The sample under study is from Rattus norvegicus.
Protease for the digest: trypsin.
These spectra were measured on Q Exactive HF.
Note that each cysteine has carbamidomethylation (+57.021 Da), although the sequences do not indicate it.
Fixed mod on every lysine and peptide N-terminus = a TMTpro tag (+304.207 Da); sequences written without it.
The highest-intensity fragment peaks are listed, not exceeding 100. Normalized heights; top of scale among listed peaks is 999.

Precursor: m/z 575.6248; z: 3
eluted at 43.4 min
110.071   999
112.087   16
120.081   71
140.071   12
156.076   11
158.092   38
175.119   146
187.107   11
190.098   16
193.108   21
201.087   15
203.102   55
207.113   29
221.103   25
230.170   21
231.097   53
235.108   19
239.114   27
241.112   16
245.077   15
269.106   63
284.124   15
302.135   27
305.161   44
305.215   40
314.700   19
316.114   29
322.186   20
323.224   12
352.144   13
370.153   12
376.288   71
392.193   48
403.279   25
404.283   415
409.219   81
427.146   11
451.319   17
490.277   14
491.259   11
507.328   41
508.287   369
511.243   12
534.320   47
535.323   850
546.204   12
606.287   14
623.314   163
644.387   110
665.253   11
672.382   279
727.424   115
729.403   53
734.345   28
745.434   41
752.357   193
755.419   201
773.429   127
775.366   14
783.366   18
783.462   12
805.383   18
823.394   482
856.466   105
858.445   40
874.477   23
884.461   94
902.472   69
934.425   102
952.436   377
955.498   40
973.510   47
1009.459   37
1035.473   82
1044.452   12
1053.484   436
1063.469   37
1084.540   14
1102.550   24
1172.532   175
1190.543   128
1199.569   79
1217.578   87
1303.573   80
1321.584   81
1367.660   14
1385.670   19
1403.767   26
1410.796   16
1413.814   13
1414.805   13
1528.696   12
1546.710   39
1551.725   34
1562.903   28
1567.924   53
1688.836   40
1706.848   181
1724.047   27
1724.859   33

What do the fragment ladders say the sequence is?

Precursor at m/z 575.6248 and 3+, hence neutral mass 1723.853 Da.

Take water plus a proton (19.018) as the start and read the y series from the C-terminus:
y1 175.119: +156.101 = R
y2 322.186: +147.067 = F
y3 409.219: +87.033 = S
y4 508.287: +99.068 = V
y5 623.314: +115.027 = D
y6 752.357: +129.043 = E
y7 823.394: +71.037 = A
y8 952.436: +129.042 = E
y9 1053.484: +101.048 = T
y10 1190.543: +137.059 = H
y11 1321.584: +131.041 = M
What is left from the last y ion to MH+: 403.28 = V with the terminal +304.21

From the N-terminus, the b series, with one proton (1.007) as its origin:
b1 404.283: +403.276 = V with the terminal +304.21
b2 535.323: +131.040 = M
b3 672.382: +137.059 = H
b4 773.429: +101.047 = T
b5 902.472: +129.043 = E
b6 973.510: +71.038 = A
b7 1102.550: +129.040 = E
b8 1217.578: +115.028 = D

The peptide matched here is VMHTEAEDVSFR; its mass is calculated as 1723.852 Da.

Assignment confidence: 99%
Ions assigned: H immonium = 110.07, R-NH3 immonium = 112.09, F immonium = 120.08, y1-NH3 = 158.09, y1 = 175.12, internal VS = 187.11, internal EA = 201.09, internal TE-CO = 203.10, internal SF-CO = 207.11, internal HT-H2O = 221.10, internal TE = 231.10, internal SF = 235.11, internal HT = 239.11, internal MH-CO = 241.11, internal ED = 245.08, internal MH = 269.11, internal TEA-H2O = 284.12, internal TEA = 302.14, y2-NH3 = 305.16, tag ion = 305.22, internal AED = 316.11, y2 = 322.19, internal MHT-H2O = 352.14, internal MHT = 370.15, a1 = 376.29, y3-NH3 = 392.19, b1 = 404.28, y3 = 409.22, y4-H2O = 490.28, y4-NH3 = 491.26, a2 = 507.33, y4 = 508.29, b2 = 535.32, y5-NH3 = 606.29, y5 = 623.31, a3 = 644.39, b3 = 672.38, y6-H2O = 734.35, a4 = 745.43, y6 = 752.36, b4-H2O = 755.42, b4 = 773.43, y7-H2O = 805.38, y7 = 823.39, a5 = 874.48, b5-H2O = 884.46, b5 = 902.47, y8-H2O = 934.43, y8 = 952.44, b6-H2O = 955.50, b6 = 973.51, y9-H2O = 1035.47, y9 = 1053.48, b7-H2O = 1084.54, b7 = 1102.55, y10-H2O = 1172.53, y10 = 1190.54, b8-H2O = 1199.57, b8 = 1217.58, y11-H2O = 1303.57, y11 = 1321.58, b10-H2O = 1385.67, p = 1724.86